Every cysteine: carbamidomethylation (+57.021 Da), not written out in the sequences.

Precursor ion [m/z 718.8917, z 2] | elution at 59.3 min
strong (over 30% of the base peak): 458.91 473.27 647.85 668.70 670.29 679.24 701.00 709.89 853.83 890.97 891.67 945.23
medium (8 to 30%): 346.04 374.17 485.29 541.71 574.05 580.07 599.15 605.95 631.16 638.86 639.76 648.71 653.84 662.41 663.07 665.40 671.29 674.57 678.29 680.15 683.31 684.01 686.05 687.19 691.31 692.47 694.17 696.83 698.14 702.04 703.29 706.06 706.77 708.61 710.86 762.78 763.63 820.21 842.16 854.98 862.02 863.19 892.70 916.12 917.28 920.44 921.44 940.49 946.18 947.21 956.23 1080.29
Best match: AASQGTTVFSLLNK (0.90)
Modifications: none
Elemental formula: C63H105N17O21
Calculated monoisotopic mass: 1435.7671 Da
Mass error: +1.2 ppm
Share of listed intensity explained: 8%
Bonds covered: 3 of 13
Order taken from the database: S3-T6, T7-L11, L12-K14
Annotation:
374.17: y3
921.44: y8
647.85: y12^2+
709.89: p-H2O^2+

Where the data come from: Digestion enzyme: trypsin. Fragmentation mode: CID. Fragment masses are of low resolution, good to about 0.5 m/z.